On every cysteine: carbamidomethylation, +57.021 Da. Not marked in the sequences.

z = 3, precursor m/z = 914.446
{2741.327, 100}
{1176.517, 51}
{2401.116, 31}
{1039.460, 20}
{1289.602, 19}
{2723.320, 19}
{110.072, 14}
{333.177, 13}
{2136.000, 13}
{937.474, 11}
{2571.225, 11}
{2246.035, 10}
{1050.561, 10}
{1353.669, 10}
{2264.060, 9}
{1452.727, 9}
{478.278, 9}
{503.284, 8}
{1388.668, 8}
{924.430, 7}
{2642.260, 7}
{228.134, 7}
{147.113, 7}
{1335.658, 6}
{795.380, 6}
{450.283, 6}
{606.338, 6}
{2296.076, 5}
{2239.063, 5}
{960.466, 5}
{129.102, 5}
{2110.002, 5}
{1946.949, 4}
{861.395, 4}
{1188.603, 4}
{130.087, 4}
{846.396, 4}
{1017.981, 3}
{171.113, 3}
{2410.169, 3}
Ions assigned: 110.07 -> immonium H; 129.10 -> y1-H2O; 130.09 -> y1-NH3; 147.11 -> y1; 171.11 -> b2; 228.13 -> b3; 333.18 -> y3; 450.28 -> a5; 478.28 -> b5; 503.28 -> y5; 606.34 -> b6; 846.40 -> y15++; 924.43 -> y8; 937.47 -> b9; 1017.98 -> y18++; 1039.46 -> y9; 1050.56 -> b10; 1176.52 -> y10; 1289.60 -> y11; 1335.66 -> b13-H2O; 1353.67 -> b13; 1388.67 -> y12; 1452.73 -> b14; 1946.95 -> b18; 2110.00 -> b19; 2136.00 -> y19; 2239.06 -> b20; 2246.04 -> y20-H2O; 2264.06 -> y20; 2296.08 -> b21; 2401.12 -> y21; 2571.23 -> y23; 2642.26 -> y24; 2741.33 -> precursor
Likeliest peptide: VAGLHQTTEISSEVIHDEYEGIGEK - almost certain
Monoisotopic mass: 2740.3192 Da
Backbone bonds with an ion: 20 of 24
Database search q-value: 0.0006
Neutral mass: 2740.316 Da
Order taken from the database: T8-E9, S11-E13, G23-E24

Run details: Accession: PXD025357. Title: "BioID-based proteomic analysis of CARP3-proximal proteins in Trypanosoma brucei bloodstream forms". In terms of species, the sample is from Trypanosoma brucei. Enzyme used for proteolysis: trypsin. For these measurements the instrument was Q Exactive. Fragments with a clear isotope pattern were recalculated as singly charged ions.